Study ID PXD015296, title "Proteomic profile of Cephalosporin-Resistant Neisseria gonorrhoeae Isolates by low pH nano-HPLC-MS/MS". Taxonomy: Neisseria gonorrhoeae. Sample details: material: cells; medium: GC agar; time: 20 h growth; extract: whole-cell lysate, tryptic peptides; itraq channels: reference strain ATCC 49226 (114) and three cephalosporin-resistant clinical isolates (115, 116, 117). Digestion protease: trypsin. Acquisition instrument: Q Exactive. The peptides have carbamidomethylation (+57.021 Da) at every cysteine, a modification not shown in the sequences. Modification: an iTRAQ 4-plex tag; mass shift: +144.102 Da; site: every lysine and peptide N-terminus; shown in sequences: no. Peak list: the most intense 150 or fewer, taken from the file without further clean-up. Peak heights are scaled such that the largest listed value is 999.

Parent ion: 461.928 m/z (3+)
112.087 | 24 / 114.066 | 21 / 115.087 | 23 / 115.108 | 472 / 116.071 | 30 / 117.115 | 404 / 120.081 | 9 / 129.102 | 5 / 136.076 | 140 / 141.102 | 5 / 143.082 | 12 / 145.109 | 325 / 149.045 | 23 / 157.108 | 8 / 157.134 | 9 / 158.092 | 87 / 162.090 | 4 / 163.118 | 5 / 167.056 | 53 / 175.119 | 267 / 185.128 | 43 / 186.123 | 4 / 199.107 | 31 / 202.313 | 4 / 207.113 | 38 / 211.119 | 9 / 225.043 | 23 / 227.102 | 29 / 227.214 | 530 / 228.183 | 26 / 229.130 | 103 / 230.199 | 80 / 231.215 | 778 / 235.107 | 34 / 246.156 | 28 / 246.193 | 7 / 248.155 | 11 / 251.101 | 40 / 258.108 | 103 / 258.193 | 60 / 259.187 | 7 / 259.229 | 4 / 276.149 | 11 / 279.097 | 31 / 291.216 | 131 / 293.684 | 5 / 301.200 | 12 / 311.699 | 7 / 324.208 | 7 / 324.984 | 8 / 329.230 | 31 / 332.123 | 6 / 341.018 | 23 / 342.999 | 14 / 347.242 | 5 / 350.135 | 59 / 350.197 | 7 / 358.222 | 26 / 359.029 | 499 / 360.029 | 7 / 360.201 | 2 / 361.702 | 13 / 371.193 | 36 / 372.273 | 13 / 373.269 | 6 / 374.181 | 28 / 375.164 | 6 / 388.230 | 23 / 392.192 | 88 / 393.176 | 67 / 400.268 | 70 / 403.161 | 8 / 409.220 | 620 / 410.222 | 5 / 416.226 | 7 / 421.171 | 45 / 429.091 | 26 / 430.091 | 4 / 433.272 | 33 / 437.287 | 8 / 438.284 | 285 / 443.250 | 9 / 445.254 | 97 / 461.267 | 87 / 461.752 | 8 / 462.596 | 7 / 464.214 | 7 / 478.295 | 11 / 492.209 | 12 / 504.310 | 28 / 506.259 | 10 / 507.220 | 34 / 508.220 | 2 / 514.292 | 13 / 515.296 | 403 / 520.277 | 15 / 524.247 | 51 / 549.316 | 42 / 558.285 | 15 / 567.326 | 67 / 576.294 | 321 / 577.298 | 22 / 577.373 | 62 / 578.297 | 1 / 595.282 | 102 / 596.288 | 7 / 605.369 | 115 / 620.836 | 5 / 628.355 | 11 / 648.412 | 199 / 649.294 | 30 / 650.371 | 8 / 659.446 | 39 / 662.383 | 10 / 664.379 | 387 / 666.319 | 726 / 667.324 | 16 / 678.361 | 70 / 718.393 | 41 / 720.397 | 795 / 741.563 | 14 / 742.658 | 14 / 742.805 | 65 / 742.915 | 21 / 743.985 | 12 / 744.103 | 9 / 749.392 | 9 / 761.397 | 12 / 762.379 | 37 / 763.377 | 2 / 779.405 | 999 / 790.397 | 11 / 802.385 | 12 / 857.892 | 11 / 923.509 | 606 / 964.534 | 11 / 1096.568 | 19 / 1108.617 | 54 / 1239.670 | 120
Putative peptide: MGKDPEFK
Match confidence: confident
Mods: only the fixed ones
Intensity explained: 36%
Neutral mass: 1382.762 Da
Order not shown by the fragments: G2-K3
Explained peaks: 291.216 is y1; 438.284 is y2; 567.326 is y3; 664.379 is y4; 779.405 is y5; 1108.617 is y7; 276.149 is b1; 605.369 is b3; 720.397 is b4; 549.316 is y3-H2O; 761.397 is y5-H2O; 762.379 is y5-NH3; 248.155 is a1; 577.373 is a3; 445.254 is internal GKD; 120.081 is immonium F; 145.109 is tag ion; 115.108 is tag reporter; 117.115 is tag reporter; 763.377 is y5-NH3 13C
Further peaks fit a co-eluting peptide: IAADYAR, charge 2, m/z 462.26; its peaks: 175.119 is y1; 246.156 is y2; 329.230 is b2; 400.268 is b3; 409.220 is y3; 515.296 is b4; 524.247 is y4; 595.282 is y5; 666.319 is y6; 678.361 is b5; 749.392 is b6